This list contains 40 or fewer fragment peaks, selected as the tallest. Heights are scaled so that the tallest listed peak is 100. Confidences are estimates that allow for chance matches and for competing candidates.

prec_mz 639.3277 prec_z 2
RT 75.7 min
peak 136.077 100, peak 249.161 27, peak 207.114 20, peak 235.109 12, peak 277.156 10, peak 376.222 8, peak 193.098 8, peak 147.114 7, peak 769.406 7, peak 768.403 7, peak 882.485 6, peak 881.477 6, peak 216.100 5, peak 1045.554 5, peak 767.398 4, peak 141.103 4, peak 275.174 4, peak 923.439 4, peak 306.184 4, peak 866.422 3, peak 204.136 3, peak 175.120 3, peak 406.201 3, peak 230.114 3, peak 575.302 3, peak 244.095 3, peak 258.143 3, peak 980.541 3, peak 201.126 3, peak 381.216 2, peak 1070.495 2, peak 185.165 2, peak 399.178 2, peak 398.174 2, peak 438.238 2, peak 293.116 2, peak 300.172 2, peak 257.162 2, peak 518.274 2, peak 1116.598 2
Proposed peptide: YAYIEYVTQK
Estimated confidence: 99%
Alternative assignments: nothing close
Chemical formula: C61H88N12O18
Calculated monoisotopic mass: 1276.6340 Da
Precursor mass error: +5.4 ppm
Matched intensity: 70%
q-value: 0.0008
Fragment matches: {"imm. Y": 136.077, "y1": 147.114, "int. VT": 201.126, "a2": 207.114, "int. TQ": 230.114, "b2": 235.109, "int. YI-CO": 249.161, "y2-H2O": 257.162, "y2-NH3": 258.143, "y2": 275.174, "int. YI": 277.156, "int. EY": 293.116, "y3": 376.222, "b3": 398.174, "int. YIE": 406.201, "y6": 767.398}

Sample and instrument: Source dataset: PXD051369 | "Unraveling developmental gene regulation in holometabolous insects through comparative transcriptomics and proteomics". Sample species: Bombyx mori. Experimental condition: material: whole animal; time: egg, freshly laid (white); stage: egg. Digestion of the proteins employed trypsin. Fragment spectra were generated by HCD and measured on Orbitrap Exploris 480.